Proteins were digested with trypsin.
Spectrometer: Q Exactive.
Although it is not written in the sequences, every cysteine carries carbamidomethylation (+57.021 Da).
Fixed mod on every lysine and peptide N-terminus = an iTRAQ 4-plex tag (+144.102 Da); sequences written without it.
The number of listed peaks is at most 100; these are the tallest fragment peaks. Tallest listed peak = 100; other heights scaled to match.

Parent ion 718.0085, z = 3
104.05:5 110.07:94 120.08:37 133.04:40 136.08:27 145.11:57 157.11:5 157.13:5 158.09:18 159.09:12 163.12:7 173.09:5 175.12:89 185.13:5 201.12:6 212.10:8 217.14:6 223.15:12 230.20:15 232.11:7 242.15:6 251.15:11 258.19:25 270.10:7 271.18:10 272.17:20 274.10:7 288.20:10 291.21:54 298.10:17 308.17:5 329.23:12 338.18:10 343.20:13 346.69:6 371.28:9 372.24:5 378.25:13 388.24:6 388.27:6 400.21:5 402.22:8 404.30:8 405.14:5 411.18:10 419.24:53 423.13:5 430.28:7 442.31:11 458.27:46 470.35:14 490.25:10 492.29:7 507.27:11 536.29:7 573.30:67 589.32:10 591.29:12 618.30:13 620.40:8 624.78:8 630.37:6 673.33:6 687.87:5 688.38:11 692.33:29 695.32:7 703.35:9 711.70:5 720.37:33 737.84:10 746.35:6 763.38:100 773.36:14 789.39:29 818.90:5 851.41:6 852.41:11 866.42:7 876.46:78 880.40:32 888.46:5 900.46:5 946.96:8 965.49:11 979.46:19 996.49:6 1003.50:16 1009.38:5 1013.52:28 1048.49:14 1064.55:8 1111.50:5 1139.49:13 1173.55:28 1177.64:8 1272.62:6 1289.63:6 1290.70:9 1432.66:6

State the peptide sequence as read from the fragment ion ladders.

The precursor at m/z 718.0085, charge 3+, has a neutral mass of 2151.004 Da.

The y-ion series, read from the C-terminus, with a start of 19.018 (water plus a proton):
y1 175.12: +156.10 = R
y2 288.20: +113.08 = L/I
y3 419.24: +131.04 = M
y5 591.29: +172.05 = a gap, perhaps D + G
y6 692.33: +101.04 = T
y7 763.38: +71.05 = A
y8 876.46: +113.08 = L/I
y9 1013.52: +137.06 = H
y10 1173.55: +160.03 = C(+57.02)
y11 1272.62: +99.07 = V
y12 1432.66: +160.04 = C(+57.02)
End of the y ladder to MH+: 719.35 = a gap, left open

b ions: N-terminus first, starting mass one proton (1.007):
b1 258.19: +257.18 = L/I with the terminal +144.10
b2 329.23: +71.04 = A
b3 458.27: +129.04 = E
b4 573.30: +115.03 = a gap consistent with D
b5 720.37: +147.07 = F
b6 880.40: +160.03 = C(+57.02)
b7 979.46: +99.06 = V
b8 1139.49: +160.03 = C(+57.02)

These singly charged ions give only part of the sequence: LAE[115.03]FCVCHLAT[172.05]MLR. Any L could be I.

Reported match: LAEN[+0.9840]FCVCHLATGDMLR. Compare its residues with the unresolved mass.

The gap of 115.03 is N[+0.9840], calculated 115.027.
The gap of 172.05 is GD, calculated 172.048.
The whole peptide comes to 2151.003 Da, against 2151.004 measured.

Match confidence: 99%
Peak identities:
| m/z | ion |
|---|---|
| 104.05 | M immonium |
| 110.07 | H immonium |
| 120.08 | F immonium |
| 133.04 | C(cam) immonium |
| 145.11 | whole tag |
| 157.11 | y1-H2O |
| 157.13 | int(LA-CO) |
| 158.09 | y1-NH3 |
| 173.09 | int(AT) |
| 175.12 | y1 |
| 185.13 | int(LA) |
| 223.15 | int(HL-CO) |
| 230.20 | a1 |
| 251.15 | int(HL) |
| 258.19 | b1 |
| 270.10 | int(CH-CO) |
| 271.18 | y2-NH3 |
| 274.10 | int(TGD) |
| 288.20 | y2 |
| 298.10 | int(CH) |
| 329.23 | b2 |
| 402.22 | y3-NH3 |
| 405.14 | int(TGDM) |
| 411.18 | int(CHL) |
| 419.24 | y3 |
| 423.13 | int(N[+0.9840]FC) |
| 430.28 | a3 |
| 458.27 | b3 |
| 507.27 | y9^2 |
| 573.30 | b4 |
| 591.29 | y5 |
| 692.33 | y6 |
| 695.32 | b10^2 |
| 720.37 | b5 |
| 746.35 | y7-NH3 |
| 763.38 | y7 |
| 852.41 | a6 |
| 876.46 | y8 |
| 880.40 | b6 |
| 979.46 | b7 |
| 996.49 | y9-NH3 |
| 1013.52 | y9 |
| 1111.50 | a8 |
| 1139.49 | b8 |
| 1173.55 | y10 |
| 1272.62 | y11 |
| 1432.66 | y12 |